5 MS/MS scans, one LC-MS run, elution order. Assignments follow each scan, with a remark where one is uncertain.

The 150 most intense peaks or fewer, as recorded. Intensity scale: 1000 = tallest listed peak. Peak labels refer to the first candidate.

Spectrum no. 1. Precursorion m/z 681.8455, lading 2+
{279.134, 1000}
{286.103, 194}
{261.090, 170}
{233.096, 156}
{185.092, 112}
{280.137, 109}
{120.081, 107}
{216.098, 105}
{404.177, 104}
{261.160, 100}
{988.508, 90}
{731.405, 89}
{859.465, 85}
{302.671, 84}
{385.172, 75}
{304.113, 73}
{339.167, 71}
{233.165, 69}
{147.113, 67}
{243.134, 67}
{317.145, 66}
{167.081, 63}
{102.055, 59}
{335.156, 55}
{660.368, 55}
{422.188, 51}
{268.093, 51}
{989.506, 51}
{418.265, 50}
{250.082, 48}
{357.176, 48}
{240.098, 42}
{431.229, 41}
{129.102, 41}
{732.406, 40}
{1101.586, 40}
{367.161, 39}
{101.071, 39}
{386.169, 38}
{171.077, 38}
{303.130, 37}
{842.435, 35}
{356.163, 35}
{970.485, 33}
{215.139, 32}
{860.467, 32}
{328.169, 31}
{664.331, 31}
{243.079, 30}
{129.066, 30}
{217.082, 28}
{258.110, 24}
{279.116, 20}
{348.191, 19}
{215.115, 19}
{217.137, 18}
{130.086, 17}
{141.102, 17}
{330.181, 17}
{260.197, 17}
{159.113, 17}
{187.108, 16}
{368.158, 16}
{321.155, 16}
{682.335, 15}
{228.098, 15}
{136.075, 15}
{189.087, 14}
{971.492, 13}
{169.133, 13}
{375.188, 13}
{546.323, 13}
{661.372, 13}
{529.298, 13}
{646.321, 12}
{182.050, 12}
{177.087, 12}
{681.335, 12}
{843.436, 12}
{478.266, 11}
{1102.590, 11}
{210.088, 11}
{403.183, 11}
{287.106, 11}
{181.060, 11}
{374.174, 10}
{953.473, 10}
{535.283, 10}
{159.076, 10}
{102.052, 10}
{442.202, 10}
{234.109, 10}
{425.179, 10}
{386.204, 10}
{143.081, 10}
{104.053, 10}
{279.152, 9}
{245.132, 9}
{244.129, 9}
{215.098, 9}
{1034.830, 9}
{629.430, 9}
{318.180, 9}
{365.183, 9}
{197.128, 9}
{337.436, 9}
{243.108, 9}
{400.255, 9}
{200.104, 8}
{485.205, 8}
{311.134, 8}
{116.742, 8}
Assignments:
- y1 +K, 147.113
- y2 +L, 260.197
- y4 +GT, 418.265
- y5 +Q, 546.323
- y6 +N, 660.368
- y7 +A, 731.405
- y8 +Q, 859.465
- y9 +E, 988.508
- y10 +I, 1101.586
- b2 +EM, 261.090
- b3 +I, 374.174
- y1-H2O, 129.102
- y1-NH3, 130.086
- y4-H2O, 400.255
- y5-NH3, 529.298
- y8-NH3, 842.435
- y9-H2O, 970.485
- b2-H2O, 243.079
- b3-H2O, 356.163
- b4-H2O, 485.205
- a1, 102.055
- a2, 233.096
- internal-QANQ, 442.202
- immonium Q, 101.071
- immonium M, 104.053
- y6 13C, 661.372
- y7 13C, 732.406
- y8-NH3 13C, 843.436
- y8 13C, 860.467
- y9-H2O 13C, 971.492
- y9 13C, 989.506
- y10 13C, 1102.590
Peptide candidates:
1) EMIEQANQGTLK isolated at M+1: high
Modifications: none | Chemical formula: C56H96N16O21S | Calculated monoisotopic mass: 1360.6657 Da | Bond coverage: 9 of 11 | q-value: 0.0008 | Observed mass: 1361.676 Da (M+1 peak)

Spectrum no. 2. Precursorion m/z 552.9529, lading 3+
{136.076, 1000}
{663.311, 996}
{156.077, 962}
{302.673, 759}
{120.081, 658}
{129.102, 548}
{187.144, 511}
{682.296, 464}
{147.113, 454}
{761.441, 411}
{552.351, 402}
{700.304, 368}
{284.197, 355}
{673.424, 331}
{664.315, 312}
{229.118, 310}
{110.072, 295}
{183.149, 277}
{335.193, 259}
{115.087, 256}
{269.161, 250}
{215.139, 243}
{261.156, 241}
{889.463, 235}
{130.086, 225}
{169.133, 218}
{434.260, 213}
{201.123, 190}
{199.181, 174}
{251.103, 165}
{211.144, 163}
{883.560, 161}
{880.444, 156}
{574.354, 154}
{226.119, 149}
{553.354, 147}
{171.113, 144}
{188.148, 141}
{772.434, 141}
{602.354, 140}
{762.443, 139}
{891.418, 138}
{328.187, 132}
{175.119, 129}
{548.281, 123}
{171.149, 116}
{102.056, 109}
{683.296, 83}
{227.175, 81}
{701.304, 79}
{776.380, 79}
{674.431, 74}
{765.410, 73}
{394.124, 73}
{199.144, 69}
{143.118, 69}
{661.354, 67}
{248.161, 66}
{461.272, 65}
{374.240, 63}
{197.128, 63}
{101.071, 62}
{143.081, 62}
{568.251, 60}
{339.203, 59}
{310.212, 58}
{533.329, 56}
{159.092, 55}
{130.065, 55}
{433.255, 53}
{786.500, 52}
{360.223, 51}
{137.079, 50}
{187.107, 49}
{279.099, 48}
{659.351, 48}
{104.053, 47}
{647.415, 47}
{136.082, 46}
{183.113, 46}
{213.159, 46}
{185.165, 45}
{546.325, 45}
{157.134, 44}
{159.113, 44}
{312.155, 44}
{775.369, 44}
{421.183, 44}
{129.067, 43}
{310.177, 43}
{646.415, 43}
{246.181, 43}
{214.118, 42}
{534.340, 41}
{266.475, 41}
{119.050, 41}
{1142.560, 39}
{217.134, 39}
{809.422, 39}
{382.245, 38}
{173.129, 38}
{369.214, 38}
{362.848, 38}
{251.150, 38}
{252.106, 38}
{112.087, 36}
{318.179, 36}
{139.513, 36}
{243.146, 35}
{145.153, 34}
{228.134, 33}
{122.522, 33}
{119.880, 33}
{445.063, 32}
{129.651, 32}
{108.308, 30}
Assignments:
- y1 +K, 147.113
- y2 +N, 261.156
- y3 +L, 374.240
- y5 +DL, 602.354
- y6 +Y, 765.410
- y7 +D, 880.444
- b3 +RLY, 433.255
- b3²⁺, 217.134
- b4 +D, 548.281
- b5 +D, 663.311
- b6 +I, 776.380
- b7 +D, 891.418
- y1-H2O, 129.102
- y1-NH3, 130.086
- y2-H2O, 243.146
- internal-YDD, 394.124
- immonium R-NH3, 112.087
- immonium Y, 136.076
- immonium Y 13C, 137.079
- b5 13C, 664.315
Peptide candidates:
1) RLYDDIDYDLLNK isolated at M+1: high
Modifications: none | Chemical formula: C74H114N18O25 | Calculated monoisotopic mass: 1654.8203 Da | Bond coverage: 9 of 12 | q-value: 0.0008 | Observed mass: 1655.837 Da (M+1 peak)

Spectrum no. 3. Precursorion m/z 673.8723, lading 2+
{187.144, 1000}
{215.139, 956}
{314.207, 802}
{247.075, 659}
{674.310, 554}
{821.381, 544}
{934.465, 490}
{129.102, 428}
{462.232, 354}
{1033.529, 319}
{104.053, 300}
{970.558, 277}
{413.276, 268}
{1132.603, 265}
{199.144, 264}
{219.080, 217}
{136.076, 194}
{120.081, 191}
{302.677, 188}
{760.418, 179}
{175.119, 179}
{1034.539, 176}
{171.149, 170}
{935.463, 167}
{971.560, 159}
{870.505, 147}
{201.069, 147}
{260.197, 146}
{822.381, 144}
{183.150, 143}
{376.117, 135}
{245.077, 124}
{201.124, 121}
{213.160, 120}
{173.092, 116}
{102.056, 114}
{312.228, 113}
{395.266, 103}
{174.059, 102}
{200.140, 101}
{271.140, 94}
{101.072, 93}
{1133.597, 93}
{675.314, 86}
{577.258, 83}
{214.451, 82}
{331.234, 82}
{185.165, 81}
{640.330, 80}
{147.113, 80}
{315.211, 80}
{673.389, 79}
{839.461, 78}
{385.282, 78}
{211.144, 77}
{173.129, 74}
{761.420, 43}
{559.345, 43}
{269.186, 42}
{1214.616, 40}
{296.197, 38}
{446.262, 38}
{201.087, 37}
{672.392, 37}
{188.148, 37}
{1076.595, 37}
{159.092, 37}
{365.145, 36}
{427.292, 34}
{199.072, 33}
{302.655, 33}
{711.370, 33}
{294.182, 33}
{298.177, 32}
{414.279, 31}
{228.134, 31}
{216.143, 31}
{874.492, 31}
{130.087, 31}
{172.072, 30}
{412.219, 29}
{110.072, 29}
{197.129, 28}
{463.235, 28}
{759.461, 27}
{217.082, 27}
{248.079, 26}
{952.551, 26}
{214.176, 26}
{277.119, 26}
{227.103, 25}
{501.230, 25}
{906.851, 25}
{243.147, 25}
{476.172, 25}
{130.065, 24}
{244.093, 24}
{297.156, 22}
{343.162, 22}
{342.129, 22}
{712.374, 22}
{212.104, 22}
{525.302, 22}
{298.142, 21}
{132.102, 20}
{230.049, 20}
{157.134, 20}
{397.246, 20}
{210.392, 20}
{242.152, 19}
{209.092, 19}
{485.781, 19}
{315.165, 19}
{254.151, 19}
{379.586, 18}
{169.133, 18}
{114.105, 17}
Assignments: no assignments
Peptide candidates: no reliable match
Observed mass: 1345.730 Da

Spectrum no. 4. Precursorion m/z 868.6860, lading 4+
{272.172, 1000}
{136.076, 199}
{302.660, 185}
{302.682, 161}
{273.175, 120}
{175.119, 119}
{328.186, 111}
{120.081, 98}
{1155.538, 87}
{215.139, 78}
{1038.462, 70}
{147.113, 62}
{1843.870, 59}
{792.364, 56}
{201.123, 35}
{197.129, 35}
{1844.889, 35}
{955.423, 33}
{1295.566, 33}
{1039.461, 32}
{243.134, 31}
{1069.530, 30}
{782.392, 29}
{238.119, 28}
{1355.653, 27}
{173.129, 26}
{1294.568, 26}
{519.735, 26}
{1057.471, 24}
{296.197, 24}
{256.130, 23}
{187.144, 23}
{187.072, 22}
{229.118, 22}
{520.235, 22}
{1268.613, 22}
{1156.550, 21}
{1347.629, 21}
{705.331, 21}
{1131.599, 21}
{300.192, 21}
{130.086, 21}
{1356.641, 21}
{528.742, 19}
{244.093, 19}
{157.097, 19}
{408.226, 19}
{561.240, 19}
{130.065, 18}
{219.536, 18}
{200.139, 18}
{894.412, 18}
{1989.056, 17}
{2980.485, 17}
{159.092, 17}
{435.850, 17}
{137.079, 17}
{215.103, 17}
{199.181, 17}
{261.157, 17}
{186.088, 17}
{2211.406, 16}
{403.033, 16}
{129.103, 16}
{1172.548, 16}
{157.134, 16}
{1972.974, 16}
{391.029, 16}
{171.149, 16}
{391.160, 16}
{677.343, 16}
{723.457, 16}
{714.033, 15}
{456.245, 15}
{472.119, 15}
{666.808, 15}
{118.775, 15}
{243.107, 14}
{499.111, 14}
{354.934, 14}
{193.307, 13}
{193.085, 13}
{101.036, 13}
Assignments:
- y1 +R, 175.119
- y2 +P, 272.172
- b6, 705.331
- b7 +S, 792.364
- b8 +Y, 955.423
- b9²⁺ +T, 528.742
- b10 +V, 1155.538
- b11 +L, 1268.613
- b12 +S, 1355.653
- b9-H2O, 1038.462
- b9-H2O²⁺, 519.735
- internal-TV-CO, 173.129
- internal-TV, 201.123
- internal-IE-CO, 215.139
- internal-DL, 229.118
- internal-PSA-H2O, 238.119
- internal-IE, 243.134
- internal-PSA, 256.130
- internal-FL, 261.157
- internal-VLS, 300.192
- immonium F, 120.081
- immonium Y, 136.076
- immonium Y 13C, 137.079
- y2 13C, 273.175
- b9-H2O²⁺ 13C, 520.235
- b9-H2O 13C, 1039.461
- b10 13C, 1156.550
Peptide candidates:
1) RPSSYNSYTVLSPSAIEYNPDLPFLDRDPR isolated at M+2: fairly high
Modifications: none | Chemical formula: C155H233N41O50 | Calculated monoisotopic mass: 3468.6950 Da | Bond coverage: 9 of 29 | Observed mass: 3470.715 Da (M+2 peak)

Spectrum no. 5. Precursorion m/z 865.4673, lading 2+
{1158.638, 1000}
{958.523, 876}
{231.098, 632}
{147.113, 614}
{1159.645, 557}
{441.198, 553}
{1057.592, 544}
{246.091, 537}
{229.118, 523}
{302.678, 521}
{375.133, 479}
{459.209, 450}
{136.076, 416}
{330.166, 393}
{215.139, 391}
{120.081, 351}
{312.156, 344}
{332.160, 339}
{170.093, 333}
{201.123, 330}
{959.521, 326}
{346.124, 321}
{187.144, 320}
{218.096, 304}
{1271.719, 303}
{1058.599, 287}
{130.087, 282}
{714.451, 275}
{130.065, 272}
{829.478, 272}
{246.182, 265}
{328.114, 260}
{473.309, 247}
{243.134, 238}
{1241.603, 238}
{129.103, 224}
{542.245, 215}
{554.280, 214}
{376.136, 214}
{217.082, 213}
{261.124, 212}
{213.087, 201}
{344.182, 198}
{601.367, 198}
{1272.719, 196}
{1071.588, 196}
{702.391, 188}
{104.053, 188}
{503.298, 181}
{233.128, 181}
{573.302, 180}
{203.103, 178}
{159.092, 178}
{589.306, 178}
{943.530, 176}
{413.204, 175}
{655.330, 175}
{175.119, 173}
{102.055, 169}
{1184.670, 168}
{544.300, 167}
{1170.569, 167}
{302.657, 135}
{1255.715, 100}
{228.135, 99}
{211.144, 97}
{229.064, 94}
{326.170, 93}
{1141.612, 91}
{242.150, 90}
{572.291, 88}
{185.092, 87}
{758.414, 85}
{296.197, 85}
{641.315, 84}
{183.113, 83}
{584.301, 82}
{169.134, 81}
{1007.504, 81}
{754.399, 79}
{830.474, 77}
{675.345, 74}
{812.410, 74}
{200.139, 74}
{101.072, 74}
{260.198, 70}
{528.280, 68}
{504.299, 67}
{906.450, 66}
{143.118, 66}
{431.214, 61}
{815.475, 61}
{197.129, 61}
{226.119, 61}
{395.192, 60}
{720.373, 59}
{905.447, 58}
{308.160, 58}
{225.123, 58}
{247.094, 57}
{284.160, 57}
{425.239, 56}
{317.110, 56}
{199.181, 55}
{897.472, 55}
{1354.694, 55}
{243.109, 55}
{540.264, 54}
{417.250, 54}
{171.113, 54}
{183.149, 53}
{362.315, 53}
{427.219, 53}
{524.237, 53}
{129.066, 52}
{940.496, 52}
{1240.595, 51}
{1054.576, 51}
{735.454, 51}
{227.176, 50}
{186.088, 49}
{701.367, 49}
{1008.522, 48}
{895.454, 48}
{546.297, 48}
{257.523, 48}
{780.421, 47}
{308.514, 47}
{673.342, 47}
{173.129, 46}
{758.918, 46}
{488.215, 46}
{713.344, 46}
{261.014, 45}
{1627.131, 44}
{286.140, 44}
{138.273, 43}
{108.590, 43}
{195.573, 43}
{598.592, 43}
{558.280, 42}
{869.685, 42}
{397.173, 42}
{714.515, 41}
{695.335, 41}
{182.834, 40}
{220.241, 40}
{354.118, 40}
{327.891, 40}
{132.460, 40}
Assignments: no assignments
Peptide candidates: no peptide assigned
Observed mass: 1728.920 Da

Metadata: Faecal microbial cells extracted in phosphate/Tween buffer, SDS lysis with bead beating, acetone/methanol precipitation, LysC/trypsin digestion, C18 StageTips; EASY-nLC 1200 with 20 cm C18 column, 113 min gradient, Q Exactive HF top-12 DDA with HCD. Recorded for this sample: organism: mouse gut metagenome; material: faeces. Enzyme used for proteolysis: trypsin. Instrument = Q Exactive HF; fragmentation = HCD.